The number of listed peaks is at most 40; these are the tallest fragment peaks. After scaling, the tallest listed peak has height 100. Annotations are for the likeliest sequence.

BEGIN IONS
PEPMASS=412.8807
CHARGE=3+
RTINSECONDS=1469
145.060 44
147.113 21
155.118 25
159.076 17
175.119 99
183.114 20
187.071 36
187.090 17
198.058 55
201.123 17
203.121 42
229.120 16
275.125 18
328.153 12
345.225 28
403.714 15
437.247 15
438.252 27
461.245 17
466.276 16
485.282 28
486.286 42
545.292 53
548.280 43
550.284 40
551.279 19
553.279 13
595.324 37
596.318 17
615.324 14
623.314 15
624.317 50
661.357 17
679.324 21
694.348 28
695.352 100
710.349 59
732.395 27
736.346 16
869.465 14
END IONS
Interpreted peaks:
- y1, 175.12
- y5, 548.28
- a2, 203.12
- y7, 732.40
- y6, 661.36
- y4, 461.25
- y8, 869.47
Proposed sequence: MVHHALSSAQR - 0.99
Modified residues: none | Chemical formula: C51H85N19O15S | Calculated monoisotopic mass: 1235.6193 Da | Error: +0.8 ppm | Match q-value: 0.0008 | Protein: Atlastin GTPase 2 (Atl2, A0A0G2JZY7) | Location: 557-567 | Protein's organism: Rattus norvegicus | Neutral mass: 1235.620 Da

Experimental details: This sample is of Rattus norvegicus origin. Conditions of this sample: strain: Sprague-Dawley; material: liver; treatment: none (standard diet alone); dose: 0 mg/kg body weight; medium: standard diet; time: 12 weeks. Enzyme used for proteolysis: trypsin. MS instrument: Q Exactive | fragmentation: HCD.